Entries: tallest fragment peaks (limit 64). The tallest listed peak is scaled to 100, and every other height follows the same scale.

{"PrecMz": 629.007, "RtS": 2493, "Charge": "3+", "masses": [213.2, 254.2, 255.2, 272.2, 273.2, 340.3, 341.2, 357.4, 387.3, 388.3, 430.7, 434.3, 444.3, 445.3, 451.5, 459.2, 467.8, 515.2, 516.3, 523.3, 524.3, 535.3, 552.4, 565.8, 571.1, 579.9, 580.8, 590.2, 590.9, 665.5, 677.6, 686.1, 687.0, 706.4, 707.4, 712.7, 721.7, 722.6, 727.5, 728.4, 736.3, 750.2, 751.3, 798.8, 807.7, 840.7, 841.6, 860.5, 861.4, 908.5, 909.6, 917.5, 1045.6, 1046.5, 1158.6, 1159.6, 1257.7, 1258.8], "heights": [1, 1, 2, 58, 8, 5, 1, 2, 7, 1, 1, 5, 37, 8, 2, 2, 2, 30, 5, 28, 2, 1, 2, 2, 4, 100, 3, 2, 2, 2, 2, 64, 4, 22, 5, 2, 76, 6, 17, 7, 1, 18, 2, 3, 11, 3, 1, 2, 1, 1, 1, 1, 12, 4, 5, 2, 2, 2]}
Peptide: [iTRAQ8plex]-ETGNPGGQLVLAGDPR (high)
Modified residues: an iTRAQ 8-plex tag on the N-terminus
Formula: C73[13C]7H133N24[15N]O27
Theoretical neutral mass: 1884.0008 Da
Explained intensity: 82%
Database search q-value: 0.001
Measured neutral mass: 1883.999 Da
Stretches of unproven order: T2-N4, P5-Q8, P15-R16
Fragment matches: 579.9 [b9^2]; 721.7 [b12^2]; 686.1 [b11^2]; 272.2 [y2]; 444.3 [y4]; 523.3 [b8^2]; 706.4 [b4]; 750.2 [b13^2]; 727.5 [y7]; 1045.6 [b8]; 807.7 [b14^2]; 445.3 [y4 iso1]; 387.3 [y3]; 728.4 [y7 iso1]; 1158.6 [b9]; 707.4 [b4 iso1]; 434.3 [b1]; 571.1 [b9-H2O^2]; 1046.5 [b8 iso1]; 840.7 [y8]; 1159.6 [b9 iso1]; 1257.7 [b10]; 388.3 [y3 iso1]; 841.6 [y8 iso1]

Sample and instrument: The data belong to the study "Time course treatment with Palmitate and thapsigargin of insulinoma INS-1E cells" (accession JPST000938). Derived from Rattus rattus. The sample: material: INS-1E insulinoma cells; strain: INS-1E. The proteins underwent trypsin digestion. Tandem mass spectra were obtained on LTQ Orbitrap Velos by means of CID fragmentation. The fragment scans are low resolution (about ±0.5 m/z).